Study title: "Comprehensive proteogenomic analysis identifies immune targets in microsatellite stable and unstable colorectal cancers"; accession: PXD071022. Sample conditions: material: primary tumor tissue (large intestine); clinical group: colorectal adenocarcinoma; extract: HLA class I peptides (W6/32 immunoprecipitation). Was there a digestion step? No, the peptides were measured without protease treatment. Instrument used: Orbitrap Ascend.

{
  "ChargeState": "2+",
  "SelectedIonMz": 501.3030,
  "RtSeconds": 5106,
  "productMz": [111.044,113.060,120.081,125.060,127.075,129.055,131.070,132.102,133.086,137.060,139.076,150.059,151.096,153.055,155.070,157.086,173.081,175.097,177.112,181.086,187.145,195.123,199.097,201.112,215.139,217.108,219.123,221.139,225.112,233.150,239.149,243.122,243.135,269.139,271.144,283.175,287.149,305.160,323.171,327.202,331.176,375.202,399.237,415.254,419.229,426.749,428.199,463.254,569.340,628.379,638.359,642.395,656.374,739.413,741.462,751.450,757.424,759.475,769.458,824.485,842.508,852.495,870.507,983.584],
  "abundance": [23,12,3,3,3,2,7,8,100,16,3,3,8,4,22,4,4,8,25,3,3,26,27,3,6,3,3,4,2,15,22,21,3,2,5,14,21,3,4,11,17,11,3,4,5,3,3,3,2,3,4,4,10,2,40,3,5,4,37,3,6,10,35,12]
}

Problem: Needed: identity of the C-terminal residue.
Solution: L/I, that is, leucine or isoleucine.

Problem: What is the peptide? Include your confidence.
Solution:
  LERLGSLTL, probability 99%

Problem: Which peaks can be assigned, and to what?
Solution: y1 at 132.102; y2 at 233.150; y7 at 759.475; b2 at 243.135; b3 at 399.237; b5 at 569.340; b6 at 656.374; b7 at 769.458; b8 at 870.507; y4-H2O at 415.254; y7-H2O at 741.462; b6-H2O at 638.359; b7-H2O at 751.450; b8-H2O at 852.495; b8-H2O²⁺ at 426.749; a2 at 215.139; a6 at 628.379; a8 at 842.508

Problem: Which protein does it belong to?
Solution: Nuclear receptor coactivator 4 (NCOA4, Q13772), residues 122 to 130.

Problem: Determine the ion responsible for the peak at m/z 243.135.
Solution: Peak at m/z 243.135, assigned b2: the first 2 residues (LE), charge 1+.

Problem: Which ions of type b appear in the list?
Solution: b2, b3, b5, b6, b7 and b8.

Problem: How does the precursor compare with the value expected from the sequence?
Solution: Theoretical m/z = 501.3031, thus error = -0.2 ppm.